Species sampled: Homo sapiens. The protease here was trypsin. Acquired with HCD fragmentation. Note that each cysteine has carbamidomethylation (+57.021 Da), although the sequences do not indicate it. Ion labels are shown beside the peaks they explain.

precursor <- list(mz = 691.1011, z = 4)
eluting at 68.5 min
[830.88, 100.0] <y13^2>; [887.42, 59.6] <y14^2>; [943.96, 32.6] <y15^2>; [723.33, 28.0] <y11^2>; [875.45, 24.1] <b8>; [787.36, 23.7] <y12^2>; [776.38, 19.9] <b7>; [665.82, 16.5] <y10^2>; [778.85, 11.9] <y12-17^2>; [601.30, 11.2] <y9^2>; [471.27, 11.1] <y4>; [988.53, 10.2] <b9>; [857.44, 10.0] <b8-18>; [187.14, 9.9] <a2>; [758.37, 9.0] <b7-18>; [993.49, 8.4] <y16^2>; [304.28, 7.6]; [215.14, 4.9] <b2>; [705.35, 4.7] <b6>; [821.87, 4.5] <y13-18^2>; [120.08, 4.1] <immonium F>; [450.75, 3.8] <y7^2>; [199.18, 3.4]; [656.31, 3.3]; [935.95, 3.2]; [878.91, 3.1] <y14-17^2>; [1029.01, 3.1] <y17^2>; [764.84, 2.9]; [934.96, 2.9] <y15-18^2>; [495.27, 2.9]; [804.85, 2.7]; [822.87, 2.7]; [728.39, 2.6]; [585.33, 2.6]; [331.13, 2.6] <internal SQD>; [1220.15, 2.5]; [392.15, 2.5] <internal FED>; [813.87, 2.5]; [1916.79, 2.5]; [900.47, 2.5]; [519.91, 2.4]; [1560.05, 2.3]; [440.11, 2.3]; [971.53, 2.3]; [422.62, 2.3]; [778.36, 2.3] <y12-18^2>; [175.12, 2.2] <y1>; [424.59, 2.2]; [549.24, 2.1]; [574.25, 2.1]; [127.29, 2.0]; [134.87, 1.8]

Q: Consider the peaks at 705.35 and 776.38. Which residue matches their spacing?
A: With a residue mass of 71.04, alanine (A) matches the gap of 71.03.

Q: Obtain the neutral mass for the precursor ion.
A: Mass (neutral) 2760.375 Da, computed as (m/z − 1.00728) × 4.

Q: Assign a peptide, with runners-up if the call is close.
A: LTFEDVAVLLSQDEWDRLCPAQR
Assignment confidence: 99%

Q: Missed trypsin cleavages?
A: 1 missed: after R17.

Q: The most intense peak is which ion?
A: m/z 830.88 is labelled y13^2, which refers to the last 13 residues (SQDEWDRLCPAQR), charge 2+.

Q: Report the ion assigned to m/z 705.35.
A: That's b6 at m/z 705.35, in other words the first 6 residues (LTFEDV), charge 1+.

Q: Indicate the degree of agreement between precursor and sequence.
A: Theoretical m/z = 691.0958, thus error = +7.7 ppm.